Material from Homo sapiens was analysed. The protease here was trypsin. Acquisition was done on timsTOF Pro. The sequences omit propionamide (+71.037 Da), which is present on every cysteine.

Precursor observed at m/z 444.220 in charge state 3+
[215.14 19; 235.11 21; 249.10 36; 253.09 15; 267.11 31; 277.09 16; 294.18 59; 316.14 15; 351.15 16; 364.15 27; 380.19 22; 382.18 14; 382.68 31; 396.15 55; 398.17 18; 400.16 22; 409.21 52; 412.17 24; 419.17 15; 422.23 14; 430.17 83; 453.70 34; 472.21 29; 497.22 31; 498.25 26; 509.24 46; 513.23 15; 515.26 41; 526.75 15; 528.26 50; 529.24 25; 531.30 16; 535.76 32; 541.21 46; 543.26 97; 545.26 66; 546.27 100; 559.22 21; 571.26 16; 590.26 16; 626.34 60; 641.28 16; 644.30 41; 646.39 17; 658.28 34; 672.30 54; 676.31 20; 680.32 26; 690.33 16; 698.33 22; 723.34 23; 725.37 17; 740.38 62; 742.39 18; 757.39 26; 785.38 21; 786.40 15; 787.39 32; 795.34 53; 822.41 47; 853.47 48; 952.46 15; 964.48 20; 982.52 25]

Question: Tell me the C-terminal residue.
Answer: Lysine [K].

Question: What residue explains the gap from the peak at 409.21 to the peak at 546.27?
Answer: For a gap of 137.06, the match is histidine (H), with residue mass 137.06.

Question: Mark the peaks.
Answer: {"294.18": "y2", "409.21": "y3", "546.27": "y4", "822.41": "y6", "380.19": "b3", "509.24": "b4", "672.30": "b5", "785.38": "b6", "528.26": "y4-H2O", "529.24": "y4-NH3", "535.76": "y8-H2O^2+", "644.30": "a5", "757.39": "a6", "396.15": "internal EHE", "400.16": "internal HN[Deamidated]F", "430.17": "internal HEY", "543.26": "internal HEYI", "559.22": "internal EHEY"}

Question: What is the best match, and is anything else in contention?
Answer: LEHEYIHN[Deamidated]FK, probability 95%